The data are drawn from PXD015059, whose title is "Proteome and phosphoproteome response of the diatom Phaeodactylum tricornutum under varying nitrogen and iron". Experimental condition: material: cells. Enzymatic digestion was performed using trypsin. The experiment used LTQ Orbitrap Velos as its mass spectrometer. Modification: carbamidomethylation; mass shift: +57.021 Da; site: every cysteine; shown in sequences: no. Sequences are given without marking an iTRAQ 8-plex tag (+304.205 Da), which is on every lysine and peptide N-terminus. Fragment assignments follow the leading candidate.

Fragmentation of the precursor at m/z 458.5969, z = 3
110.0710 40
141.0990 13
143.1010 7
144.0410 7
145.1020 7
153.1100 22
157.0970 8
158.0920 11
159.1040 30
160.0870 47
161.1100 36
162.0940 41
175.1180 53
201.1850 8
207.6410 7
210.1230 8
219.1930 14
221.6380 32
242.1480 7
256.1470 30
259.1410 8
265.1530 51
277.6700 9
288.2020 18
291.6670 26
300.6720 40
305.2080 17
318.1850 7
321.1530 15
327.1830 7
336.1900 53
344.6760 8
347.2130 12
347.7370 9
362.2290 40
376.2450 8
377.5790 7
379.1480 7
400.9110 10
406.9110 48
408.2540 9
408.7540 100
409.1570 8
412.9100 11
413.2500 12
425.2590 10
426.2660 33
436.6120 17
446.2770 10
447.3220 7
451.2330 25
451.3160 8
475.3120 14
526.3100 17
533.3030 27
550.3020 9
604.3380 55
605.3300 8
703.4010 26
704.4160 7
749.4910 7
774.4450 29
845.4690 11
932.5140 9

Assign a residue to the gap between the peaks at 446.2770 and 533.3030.
Here the gap is 87.0260, a match for serine (S) with its residue mass of 87.0320.

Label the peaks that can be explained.
y(1) (175.1180), y(4) (446.2770), y(5) (533.3030), y(6) (604.3380), y(7) (703.4010), y(8) (774.4450), y(9) (845.4690), y(10) (932.5140), b(1)++ (221.6380), b(2)++ (265.1530), b(3)++ (300.6720), b(4)++ (336.1900), y(1)-NH3 (158.0920), y(2)-NH3 (259.1410), b(2)-H2O++ (256.1470), b(3)-H2O++ (291.6670), b(4)-H2O++ (327.1830), AAV internal (242.1480), imm. H (110.0710), tag ion (305.2080)

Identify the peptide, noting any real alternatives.
1. HSAAVASGITR (99%)

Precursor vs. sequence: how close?
-3.0 ppm, based on a calculated m/z of 458.5983.

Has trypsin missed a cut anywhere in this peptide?
Missed sites: 0.

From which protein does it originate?
MI domain-containing protein (PHATRDRAFT_50049, B7GCR5), residues 40 to 50.

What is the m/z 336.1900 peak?
The ion b(4)++ accounts for m/z 336.1900: the first 4 residues (HSAA), charge 2+.